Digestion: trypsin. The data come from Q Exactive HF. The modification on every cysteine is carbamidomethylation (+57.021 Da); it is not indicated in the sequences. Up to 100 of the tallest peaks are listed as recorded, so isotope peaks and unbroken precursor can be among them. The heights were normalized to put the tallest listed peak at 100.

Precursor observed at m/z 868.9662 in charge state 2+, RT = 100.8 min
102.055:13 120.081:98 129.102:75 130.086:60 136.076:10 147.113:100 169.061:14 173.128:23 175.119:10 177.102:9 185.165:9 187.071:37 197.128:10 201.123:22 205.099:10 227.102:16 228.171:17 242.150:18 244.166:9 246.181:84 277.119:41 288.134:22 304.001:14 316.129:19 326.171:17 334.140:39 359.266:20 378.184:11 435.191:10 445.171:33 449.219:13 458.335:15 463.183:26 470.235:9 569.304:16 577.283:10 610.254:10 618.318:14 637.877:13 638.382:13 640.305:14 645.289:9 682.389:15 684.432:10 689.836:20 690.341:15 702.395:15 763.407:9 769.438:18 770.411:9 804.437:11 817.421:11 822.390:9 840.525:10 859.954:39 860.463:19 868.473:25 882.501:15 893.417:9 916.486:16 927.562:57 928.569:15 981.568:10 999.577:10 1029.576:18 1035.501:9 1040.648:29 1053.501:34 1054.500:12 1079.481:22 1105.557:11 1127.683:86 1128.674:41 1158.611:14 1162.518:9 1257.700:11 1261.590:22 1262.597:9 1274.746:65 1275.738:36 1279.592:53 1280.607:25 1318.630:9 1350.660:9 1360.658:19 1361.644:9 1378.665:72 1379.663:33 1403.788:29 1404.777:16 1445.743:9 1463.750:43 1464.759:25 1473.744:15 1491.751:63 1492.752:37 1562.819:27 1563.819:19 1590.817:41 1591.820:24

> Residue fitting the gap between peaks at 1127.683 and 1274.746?
gap=147.063; residue=phenylalanine (F); residue mass=147.068

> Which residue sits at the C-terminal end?
That is lysine (K).

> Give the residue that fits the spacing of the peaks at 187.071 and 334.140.
The match is phenylalanine (F): gap 147.069, residue mass 147.068.

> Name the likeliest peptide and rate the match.
EGFEFSISRPEVIVK (0.99)

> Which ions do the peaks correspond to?
147.113  y(1)
246.181  y(2)
359.266  y(3)
458.335  y(4)
684.432  y(6)
840.525  y(7)
927.562  y(8)
1040.648  y(9)
1127.683  y(10)
1274.746  y(11)
637.877  y(11) 2+
1403.788  y(12)
702.395  y(12) 2+
804.437  y(14) 2+
187.071  b(2)
334.140  b(3)
463.183  b(4)
610.254  b(5)
1053.501  b(9)
1279.592  b(11)
640.305  b(11) 2+
1378.665  b(12)
689.836  b(12) 2+
1491.751  b(13)
1590.817  b(14)
129.102  y(1)-H2O
130.086  y(1)-NH3
228.171  y(2)-H2O
169.061  b(2)-H2O
316.129  b(3)-H2O
445.171  b(4)-H2O
1261.590  b(11)-H2O
1360.658  b(12)-H2O
1361.644  b(12)-NH3
1473.744  b(13)-H2O
102.055  a(1)
435.191  a(4)
1463.750  a(13)
1562.819  a(14)
859.954  p-H2O 2+
173.128  internal SI-CO
177.102  internal GF-CO
201.123  internal SI
205.099  internal GF
227.102  internal PE
277.119  internal FE
326.171  internal PEV
470.235  internal SRPE
120.081  imm(F)
638.382  y(11) 2+ iso1
690.341  b(12) 2+ iso1
860.463  p-H2O 2+ iso1
928.569  y(8) iso1
1054.500  b(9) iso1
1262.597  b(11)-H2O iso1
1379.663  b(12) iso1
1464.759  a(13) iso1
1492.752  b(13) iso1
1563.819  a(14) iso1
1591.820  b(14) iso1

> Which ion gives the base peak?
It is y(1) at m/z 147.113: the last residue (K), charge 1+.

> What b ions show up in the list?
b2, b3, b4, b5, b9, b11, b12, b13 and b14.

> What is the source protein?
Large ribosomal subunit assembly factor BipA (bipA, A0AAI8QGU6), residues 374 to 388; the same sequence is also encoded elsewhere (other genes: 1).

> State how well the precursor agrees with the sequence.
Error in ppm: +1.9 (calculated m/z 868.9645).